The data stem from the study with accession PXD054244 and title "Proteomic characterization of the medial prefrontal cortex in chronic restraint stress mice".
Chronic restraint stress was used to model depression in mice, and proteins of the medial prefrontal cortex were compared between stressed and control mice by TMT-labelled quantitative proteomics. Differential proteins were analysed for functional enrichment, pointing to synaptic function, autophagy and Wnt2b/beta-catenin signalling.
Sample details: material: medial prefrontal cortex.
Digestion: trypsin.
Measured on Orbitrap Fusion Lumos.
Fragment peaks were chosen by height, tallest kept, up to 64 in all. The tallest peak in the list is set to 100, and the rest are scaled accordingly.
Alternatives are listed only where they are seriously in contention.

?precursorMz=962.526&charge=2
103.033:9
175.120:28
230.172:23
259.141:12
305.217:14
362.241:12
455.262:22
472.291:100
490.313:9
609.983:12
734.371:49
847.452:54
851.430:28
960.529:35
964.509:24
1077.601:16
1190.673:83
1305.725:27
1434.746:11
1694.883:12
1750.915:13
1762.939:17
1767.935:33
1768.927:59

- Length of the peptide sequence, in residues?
  The peptide has 14 residues.

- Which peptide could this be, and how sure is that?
  [+304.2071]-GQEDLILSYEPVTR
Assignment confidence: 0.99
Lower-ranked matches: nothing close

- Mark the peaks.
  y1 = 175.12, y2-NH3 = 259.14, tag ion = 305.22, b1 = 362.24, y4-NH3 = 455.26, y4 = 472.29, b4 = 734.37, b5 = 847.45, y7 = 851.43, b6 = 960.53, y8 = 964.51, y9 = 1077.60, y10 = 1190.67, y11 = 1305.73, y12 = 1434.75

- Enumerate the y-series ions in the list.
  y1, y4, y7, y8, y9, y10, y11 and y12.